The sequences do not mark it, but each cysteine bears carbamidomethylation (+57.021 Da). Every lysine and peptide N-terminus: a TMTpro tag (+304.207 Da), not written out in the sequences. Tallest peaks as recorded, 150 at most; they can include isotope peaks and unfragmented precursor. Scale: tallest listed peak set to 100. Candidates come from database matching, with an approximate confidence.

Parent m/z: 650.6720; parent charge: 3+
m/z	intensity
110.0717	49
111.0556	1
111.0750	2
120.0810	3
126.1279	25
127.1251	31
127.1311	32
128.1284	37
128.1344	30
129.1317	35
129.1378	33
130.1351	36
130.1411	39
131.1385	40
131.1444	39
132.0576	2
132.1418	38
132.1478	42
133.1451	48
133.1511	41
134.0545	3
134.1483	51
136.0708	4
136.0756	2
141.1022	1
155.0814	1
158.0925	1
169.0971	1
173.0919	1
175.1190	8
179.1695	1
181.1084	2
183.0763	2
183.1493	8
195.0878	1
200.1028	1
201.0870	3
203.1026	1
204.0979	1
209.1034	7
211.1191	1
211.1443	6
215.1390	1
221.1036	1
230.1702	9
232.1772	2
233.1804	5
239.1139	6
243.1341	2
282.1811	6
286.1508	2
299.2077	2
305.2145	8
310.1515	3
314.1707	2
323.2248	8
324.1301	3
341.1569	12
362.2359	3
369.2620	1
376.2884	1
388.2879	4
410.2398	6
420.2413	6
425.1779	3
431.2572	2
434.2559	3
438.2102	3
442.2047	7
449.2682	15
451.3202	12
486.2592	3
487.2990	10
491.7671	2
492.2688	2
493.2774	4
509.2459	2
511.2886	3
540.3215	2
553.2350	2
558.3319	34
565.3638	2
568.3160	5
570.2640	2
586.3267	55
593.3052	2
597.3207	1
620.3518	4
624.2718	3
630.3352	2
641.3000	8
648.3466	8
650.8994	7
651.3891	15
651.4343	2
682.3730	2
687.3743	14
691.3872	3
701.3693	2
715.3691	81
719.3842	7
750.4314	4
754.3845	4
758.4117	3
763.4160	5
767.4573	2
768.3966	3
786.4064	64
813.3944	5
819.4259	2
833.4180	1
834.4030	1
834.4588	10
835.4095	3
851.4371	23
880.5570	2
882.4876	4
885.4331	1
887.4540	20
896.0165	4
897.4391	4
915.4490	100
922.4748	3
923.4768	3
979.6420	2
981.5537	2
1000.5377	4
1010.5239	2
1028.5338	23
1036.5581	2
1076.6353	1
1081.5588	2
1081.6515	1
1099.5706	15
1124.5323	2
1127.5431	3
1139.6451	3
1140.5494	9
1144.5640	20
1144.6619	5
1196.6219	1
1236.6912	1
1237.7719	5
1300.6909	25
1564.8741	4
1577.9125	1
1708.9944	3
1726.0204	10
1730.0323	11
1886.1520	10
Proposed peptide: GSHEAELAPLAQTHAN (near certain)
Molecular formula: C77[13C]7H133N23[15N]2O28 | Share of listed intensity explained: 80% | Bond coverage: 14 of 15 | From protein: Myoglobin (MB, A0A9F2N9H4) | Location: 81-96 | Protein's organism: Python bivittatus | Precursor neutral mass: 1948.994 Da | Residues whose order the peaks leave open: A15-N16
Identified fragments:
ion	m/z
y2	204.0979
y3	341.1569
y4	442.2047
y5	570.2640
y6	641.3000
y7	754.3845
y8	851.4371
y9	922.4748
b1	362.2359
b2	449.2682
b3	586.3267
b4	715.3691
b5	786.4064
b6	915.4490
b7	1028.5338
b8	1099.5706
b9	1196.6219
y3-17	324.1301
y4-17	425.1779
y5-17	553.2350
y6-17	624.2718
y8-17	834.4030
b2-18	431.2572
b3-18	568.3160
b5-18	768.3966
b6-18	897.4391
b7-18	1010.5239
b8-18	1081.5588
a3	558.3319
a4	687.3743
a5	758.4117
a6	887.4540
a7	1000.5377
int(AP-28)	141.1022
int(AP)	169.0971
int(EA-28)	173.0919
int(HA-28)	181.1084
int(EA-18)	183.0763
int(PL-28)	183.1493
int(AQ)	200.1028
int(EA)	201.0870
int(HA)	209.1034
int(TH-28)	211.1191
int(PL)	211.1443
int(EL-28)	215.1390
int(TH-18)	221.1036
int(TH)	239.1139
int(EL)	243.1341
int(LAP)	282.1811
int(THA)	310.1515
int(AEL)	314.1707
int(PLAQ)	410.2398
int(AQTH)	438.2102
int(PLAQT)	511.2886
int(PLAQTH)	648.3466
immonium H	110.0717
tag ion	305.2145
reporter	126.1279
reporter	127.1251
reporter	127.1311
reporter	128.1284
reporter	128.1344
reporter	129.1317
reporter	129.1378
reporter	130.1351
reporter	130.1411
reporter	131.1385
reporter	131.1444
reporter	132.1418
reporter	132.1478
reporter	133.1451
reporter	133.1511
reporter	134.1483
immonium H M+1	111.0750
y9 M+1	923.4768

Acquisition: The sample material stems from Python bivittatus. The study asks how post-prandial cardiac hypertrophy in Burmese pythons regresses during fasting after a meal. Python ventricular tissue from several feeding timepoints (2 pythons per timepoint, 2 preparations per ventricle) was profiled by TMT-based proteomics alongside transcriptomics, and FoxO1 function was tested in cultured cardiomyocytes treated with post-fed python plasma. The digestion used trypsin. Mass spectrometer: Q Exactive HF-X. Peaks come from MaxQuant's processed lists, in which most multiply charged fragments are given as 1+.